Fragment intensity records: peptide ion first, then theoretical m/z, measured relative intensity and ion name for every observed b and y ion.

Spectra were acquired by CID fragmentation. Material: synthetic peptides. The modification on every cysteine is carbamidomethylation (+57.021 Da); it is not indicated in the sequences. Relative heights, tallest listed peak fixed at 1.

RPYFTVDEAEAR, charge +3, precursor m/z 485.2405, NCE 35
175.1190 / 0.05 <y1+>
188.1030 / 0.01 <y3++>
209.1159 / 0.01 <b3++>
223.6215 / 0.01 <y4++>
246.1561 / 0.24 <y2+>
254.1611 / 0.09 <b2+>
282.6501 / 0.01 <b4++>
288.1428 / 0.03 <y5++>
333.1739 / 0.13 <b5++>
345.6563 / 0.59 <y6++>
375.1987 / 0.67 <y3+>
382.7081 / 0.36 <b6++>
395.1905 / 0.19 <y7++>
417.2245 / 0.04 <b3+>
440.2216 / 0.59 <b7++>
446.2358 / 0.90 <y4+>
504.7429 / 1.00 <b8++>
519.2485 / 0.02 <y9++>
540.2615 / 0.45 <b9++>
564.2929 / 0.10 <b4+>
575.2784 / 0.37 <y5+>
600.7802 / 0.05 <y10++>
604.7828 / 0.22 <b10++>
640.3013 / 0.07 <b11++>
649.3066 / 0.01 <y11++>
665.3406 / 0.33 <b5+>
690.3053 / 1.00 <y6+>
764.4090 / 0.45 <b6+>
789.3737 / 0.07 <y7+>
879.4359 / 0.07 <b7+>
890.4214 / 0.01 <y8+>
1008.4785 / 0.01 <b8+>
1079.5156 / 0.01 <b9+>

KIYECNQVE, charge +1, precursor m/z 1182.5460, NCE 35
375.1874 / 0.01 <y3+>
405.2496 / 0.01 <b3+>
489.2303 / 0.01 <y4+>
534.2922 / 0.02 <b4+>
649.2610 / 0.02 <y5+>
694.3229 / 0.06 <b5+>
778.3036 / 0.02 <y6+>
808.3658 / 0.11 <b6+>
936.4244 / 0.24 <b7+>
941.3669 / 0.06 <y7+>
1035.4928 / 1.00 <b8+>
1054.4509 / 0.02 <y8+>

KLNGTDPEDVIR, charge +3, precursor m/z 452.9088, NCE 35
175.1190 / 0.04 <y1+>
178.6183 / 0.01 <b3++>
194.1394 / 0.01 <y3++>
207.1290 / 0.01 <b4++>
242.1863 / 0.03 <b2+>
251.6528 / 0.04 <y4++>
257.6528 / 0.01 <b5++>
288.2030 / 0.15 <y2+>
315.1663 / 0.08 <b6++>
356.2292 / 0.10 <b3+>
363.6927 / 0.12 <b7++>
364.7005 / 1.00 <y6++>
387.2714 / 0.17 <y3+>
413.2507 / 0.05 <b4+>
422.2140 / 0.12 <y7++>
428.2140 / 0.41 <b8++>
472.7378 / 0.01 <y8++>
485.7274 / 0.15 <b9++>
501.2485 / 0.04 <y9++>
502.2984 / 0.70 <y4+>
514.2984 / 0.09 <b5+>
535.2617 / 0.09 <b10++>
558.2700 / 0.03 <y10++>
591.8037 / 0.04 <b11++>
629.3253 / 0.54 <b6+>
631.3409 / 0.08 <y5+>
726.3781 / 0.03 <b7+>
728.3937 / 0.07 <y6+>
843.4207 / 0.01 <y7+>
855.4207 / 0.03 <b8+>
944.4683 / 0.01 <y8+>
970.4476 / 0.01 <b9+>
1069.5160 / 0.01 <b10+>

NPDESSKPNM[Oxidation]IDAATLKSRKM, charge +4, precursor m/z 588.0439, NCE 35
212.1030 / 0.09 <b2+>
217.1320 / 0.02 <y5+++>
254.8267 / 0.01 <y6+++>
261.1469 / 0.01 <y4++>
278.1533 / 0.02 <y2+>
288.5092 / 0.01 <y7+++>
312.1883 / 0.01 <y8+++>
325.1943 / 0.03 <y5++>
327.1299 / 0.04 <b3+>
335.8673 / 0.01 <y9+++>
374.2096 / 0.01 <y10+++>
381.7364 / 0.03 <y6++>
428.1958 / 0.01 <b8++>
432.2602 / 0.05 <y7++>
434.2544 / 0.02 <y3+>
456.1725 / 0.13 <b4+>
460.9161 / 0.04 <y12+++>
485.2173 / 0.02 <b9++>
498.9304 / 0.04 <y13+++>
503.2973 / 0.22 <y9++>
521.2864 / 0.32 <y4+>
531.2813 / 1.00 <y14+++>
543.2045 / 0.28 <b5+>
573.9797 / 0.25 <y15+++>
615.2770 / 0.03 <b11++>
617.3528 / 0.25 <y11++>
630.2366 / 0.03 <b6+>
632.0010 / 0.68 <y17+++>
639.3071 / 0.01 <b18+++>
649.3814 / 0.13 <y5+>
672.7905 / 0.06 <b12++>
690.8705 / 0.15 <y12++>
691.3408 / 0.15 <b19+++>
713.3575 / 0.70 <y19+++>
734.0391 / 0.06 <b20+++>
745.7084 / 0.24 <y20+++>
747.8920 / 0.04 <y13++>
758.3315 / 0.11 <b7+>
762.4655 / 0.03 <y6+>
794.3514 / 0.02 <b15++>
796.4184 / 0.54 <y14++>
850.8934 / 0.01 <b16++>
855.3843 / 0.01 <b8+>
860.4658 / 0.01 <y15++>
863.5131 / 0.02 <y7+>
934.5502 / 0.01 <y8+>
947.4979 / 0.01 <y17++>
958.4569 / 0.01 <b18++>
969.4272 / 0.01 <b9+>
1005.5873 / 0.01 <y9+>
1069.5326 / 0.01 <y19++>
1100.5549 / 0.01 <b20++>
1116.4626 / 0.01 <b10+>
1120.6143 / 0.01 <y10+>
1229.5466 / 0.01 <b11+>
1344.5736 / 0.01 <b12+>

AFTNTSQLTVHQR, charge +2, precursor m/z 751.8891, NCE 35
219.1128 / 0.01 <b2+>
303.1775 / 0.23 <y2+>
320.1605 / 0.03 <b3+>
434.2034 / 0.01 <b4+>
440.2365 / 1.00 <y3+>
441.2512 / 0.09 <y7++>
535.2511 / 0.15 <b5+>
535.2911 / 0.15 <y9++>
539.3049 / 0.50 <y4+>
592.3126 / 0.19 <y10++>
622.2831 / 0.08 <b6+>
640.3525 / 0.98 <y5+>
642.8364 / 0.87 <y11++>
716.3706 / 0.23 <y12++>
863.4258 / 0.14 <b8+>
881.4952 / 0.40 <y7+>
964.4734 / 0.08 <b9+>
968.5272 / 0.70 <y8+>
1063.5419 / 0.09 <b10+>
1069.5748 / 0.28 <y9+>
1183.6178 / 0.13 <y10+>
1200.6007 / 0.34 <b11+>
1328.6593 / 0.15 <b12+>

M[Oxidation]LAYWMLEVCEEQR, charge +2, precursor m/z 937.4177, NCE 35
261.1267 / 0.01 <b2+>
303.1775 / 0.04 <y2+>
332.1638 / 0.10 <b3+>
432.2201 / 0.11 <y3+>
475.2058 / 0.01 <y7++>
495.2272 / 0.11 <b4+>
561.2627 / 0.23 <y4+>
597.2681 / 0.01 <y9++>
681.3065 / 0.18 <b5+>
690.3077 / 0.01 <y10++>
721.2933 / 1.00 <y5+>
771.8394 / 0.03 <y11++>
807.3580 / 0.03 <y12++>
812.3470 / 0.28 <b6+>
820.3618 / 0.67 <y6+>
925.4310 / 0.30 <b7+>
949.4044 / 0.70 <y7+>
1054.4736 / 0.37 <b8+>
1062.4884 / 0.57 <y8+>
1153.5420 / 0.55 <b9+>
1193.5289 / 0.49 <y9+>
1313.5728 / 0.13 <b10+>
1379.6083 / 0.43 <y10+>
1442.6152 / 0.07 <b11+>
1542.6715 / 0.25 <y11+>
1571.6578 / 0.05 <b12+>
1613.7086 / 0.09 <y12+>
1699.7164 / 0.05 <b13+>
1726.7927 / 0.01 <y13+>

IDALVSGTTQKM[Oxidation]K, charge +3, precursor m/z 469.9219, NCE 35
147.1128 / 0.01 <y1+>
229.1183 / 0.20 <b2+>
294.1482 / 0.01 <y2+>
300.1554 / 0.08 <b3+>
326.1783 / 0.01 <y5++>
376.7022 / 0.01 <y6++>
405.2129 / 0.03 <y7++>
413.2395 / 0.04 <b4+>
422.2432 / 0.01 <y3+>
448.7289 / 0.16 <y8++>
498.2632 / 0.40 <y9++>
512.3079 / 0.01 <b5+>
550.3018 / 0.01 <y4+>
554.8052 / 0.29 <y10++>
557.8088 / 0.01 <b11++>
590.3237 / 1.00 <y11++>
599.3399 / 0.01 <b6+>
631.3265 / 0.01 <b12++>
647.8372 / 1.00 <y12++>
651.3494 / 0.01 <y5+>
656.3614 / 0.01 <b7+>
752.3971 / 0.01 <y6+>
757.4091 / 0.01 <b8+>
809.4186 / 0.01 <y7+>
896.4506 / 0.01 <y8+>
995.5190 / 0.01 <y9+>
1114.6102 / 0.01 <b11+>

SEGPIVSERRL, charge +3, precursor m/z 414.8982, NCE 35
132.1019 / 0.01 <y1+>
217.0819 / 0.12 <b2+>
222.6557 / 0.01 <y3++>
274.1034 / 0.01 <b3+>
287.1770 / 0.01 <y4++>
288.2030 / 0.01 <y2+>
330.6930 / 0.01 <y5++>
371.1561 / 0.01 <b4+>
380.2272 / 0.01 <y6++>
436.7693 / 0.01 <y7++>
444.3041 / 0.01 <y3+>
478.2458 / 0.01 <b9++>
484.2402 / 0.01 <b5+>
485.2956 / 0.05 <y8++>
513.8063 / 1.00 <y9++>
556.2964 / 0.01 <b10++>
578.3276 / 0.03 <y10++>
583.3086 / 0.01 <b6+>
660.3787 / 0.01 <y5+>
799.3832 / 0.01 <b8+>

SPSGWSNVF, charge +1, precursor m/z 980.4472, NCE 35
329.1456 / 0.01 <b4+>
379.1976 / 0.01 <y3+>
466.2296 / 0.02 <y4+>
515.2249 / 0.16 <b5+>
602.2569 / 0.04 <b6+>
652.3090 / 0.02 <y5+>
709.3304 / 0.05 <y6+>
716.2998 / 0.12 <b7+>
796.3624 / 0.06 <y7+>
815.3682 / 1.00 <b8+>
893.4152 / 0.01 <y8+>

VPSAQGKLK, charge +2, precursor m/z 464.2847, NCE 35
147.1128 / 0.05 <y1+>
197.1284 / 0.08 <b2+>
223.1603 / 0.01 <y4++>
260.1969 / 0.03 <y2+>
284.1605 / 0.02 <b3+>
287.1896 / 0.01 <y5++>
322.7081 / 0.02 <y6++>
355.1976 / 0.05 <b4+>
366.2242 / 0.10 <y7++>
388.2918 / 0.05 <y3+>
391.2320 / 0.04 <b8++>
414.7505 / 1.00 <y8++>
445.3133 / 0.33 <y4+>
483.2562 / 0.10 <b5+>
540.2776 / 0.07 <b6+>
573.3719 / 0.07 <y5+>
644.4090 / 0.06 <y6+>
668.3726 / 0.07 <b7+>
731.4410 / 0.23 <y7+>
781.4567 / 0.10 <b8+>
828.4938 / 0.05 <y8+>